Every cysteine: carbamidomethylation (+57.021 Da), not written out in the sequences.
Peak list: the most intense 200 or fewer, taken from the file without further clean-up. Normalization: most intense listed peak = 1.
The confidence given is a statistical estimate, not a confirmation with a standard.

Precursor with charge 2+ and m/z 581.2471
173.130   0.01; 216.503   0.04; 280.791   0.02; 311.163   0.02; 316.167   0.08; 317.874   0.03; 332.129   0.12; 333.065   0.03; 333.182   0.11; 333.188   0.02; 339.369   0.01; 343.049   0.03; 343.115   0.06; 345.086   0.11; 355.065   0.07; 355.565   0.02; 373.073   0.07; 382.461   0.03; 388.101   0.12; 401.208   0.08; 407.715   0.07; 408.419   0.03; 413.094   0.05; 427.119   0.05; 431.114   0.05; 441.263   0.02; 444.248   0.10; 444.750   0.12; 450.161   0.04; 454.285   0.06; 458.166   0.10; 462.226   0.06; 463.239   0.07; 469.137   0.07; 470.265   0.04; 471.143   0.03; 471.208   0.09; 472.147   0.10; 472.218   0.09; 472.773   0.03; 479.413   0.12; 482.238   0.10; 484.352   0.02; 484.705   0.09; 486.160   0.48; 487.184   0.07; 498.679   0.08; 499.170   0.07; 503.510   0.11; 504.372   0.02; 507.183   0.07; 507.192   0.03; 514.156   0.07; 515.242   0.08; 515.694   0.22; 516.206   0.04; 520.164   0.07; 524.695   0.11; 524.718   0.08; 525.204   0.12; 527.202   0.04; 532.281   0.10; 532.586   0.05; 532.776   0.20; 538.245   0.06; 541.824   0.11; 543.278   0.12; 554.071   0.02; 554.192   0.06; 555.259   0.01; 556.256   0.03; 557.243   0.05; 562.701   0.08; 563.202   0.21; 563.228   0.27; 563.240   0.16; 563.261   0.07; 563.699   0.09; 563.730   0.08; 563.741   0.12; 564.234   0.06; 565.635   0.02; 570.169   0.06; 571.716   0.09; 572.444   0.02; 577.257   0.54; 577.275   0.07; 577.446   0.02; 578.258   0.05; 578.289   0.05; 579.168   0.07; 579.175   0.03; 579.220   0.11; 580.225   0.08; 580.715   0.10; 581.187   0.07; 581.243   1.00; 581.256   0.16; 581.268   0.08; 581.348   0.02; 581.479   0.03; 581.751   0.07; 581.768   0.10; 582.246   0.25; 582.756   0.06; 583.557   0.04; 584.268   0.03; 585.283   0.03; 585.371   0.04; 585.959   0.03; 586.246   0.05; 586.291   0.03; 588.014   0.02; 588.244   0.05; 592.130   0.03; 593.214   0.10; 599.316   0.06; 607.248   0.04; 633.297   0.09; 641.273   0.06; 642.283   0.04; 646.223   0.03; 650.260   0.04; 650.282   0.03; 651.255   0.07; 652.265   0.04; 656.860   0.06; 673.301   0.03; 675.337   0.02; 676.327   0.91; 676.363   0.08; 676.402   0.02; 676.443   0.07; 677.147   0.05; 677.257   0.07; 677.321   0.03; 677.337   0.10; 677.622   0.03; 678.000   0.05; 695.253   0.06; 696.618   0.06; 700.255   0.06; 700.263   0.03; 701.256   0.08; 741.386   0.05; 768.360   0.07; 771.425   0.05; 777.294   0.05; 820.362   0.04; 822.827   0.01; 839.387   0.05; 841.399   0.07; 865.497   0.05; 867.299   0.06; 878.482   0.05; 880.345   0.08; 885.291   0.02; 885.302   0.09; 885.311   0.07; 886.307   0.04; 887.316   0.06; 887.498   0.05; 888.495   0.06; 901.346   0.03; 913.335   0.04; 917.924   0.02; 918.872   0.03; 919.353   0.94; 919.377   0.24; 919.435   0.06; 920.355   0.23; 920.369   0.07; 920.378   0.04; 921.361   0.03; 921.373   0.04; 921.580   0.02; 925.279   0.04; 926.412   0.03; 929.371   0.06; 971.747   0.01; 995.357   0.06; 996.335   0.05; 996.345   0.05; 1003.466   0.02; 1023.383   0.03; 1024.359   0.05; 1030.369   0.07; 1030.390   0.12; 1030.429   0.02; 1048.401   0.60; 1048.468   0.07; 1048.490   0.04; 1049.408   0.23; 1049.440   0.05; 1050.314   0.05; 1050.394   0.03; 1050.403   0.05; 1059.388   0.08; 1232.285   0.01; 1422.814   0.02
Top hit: IEY(ph)VDETGR, probability 99%
PTMs: phosphorylation on Y3
Molecular formula: C46H73N12O21P
Calculated monoisotopic mass: 1160.4751 Da
Precursor mass error: +3.9 ppm
Bonds covered: 6 of 8
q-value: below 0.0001
Protein match: U4/U6.U5 tri-snRNP-associated protein 1 (SART1, O43290)
Observed mass: 1160.480 Da
Order not shown by the fragments: T7-R9
Peaks accounted for: y3-17 = 316.167; y3 = 333.182; a3 = 458.166; y4 = 462.226; internal-EY(ph)V = 472.147; b3 = 486.160; y8-18^2 = 515.694; y8^2 = 524.695; y5 = 577.257; y5 iso1 = 578.258; prec^2 = 581.243; y6 = 676.327; b5 = 700.255; y7-18 = 901.346; y7 = 919.353; y7 iso1 = 920.355; y7 iso2 = 921.361; y8-18 = 1030.390; y8 = 1048.401; y8 iso1 = 1049.408

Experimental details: In terms of species, the sample is from Homo sapiens. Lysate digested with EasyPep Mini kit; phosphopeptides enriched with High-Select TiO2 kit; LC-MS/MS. Sample details: strain: HEK293T; material: cell lysate; extract: TiO2 phosphopeptide enrichment. For digestion, trypsin was used.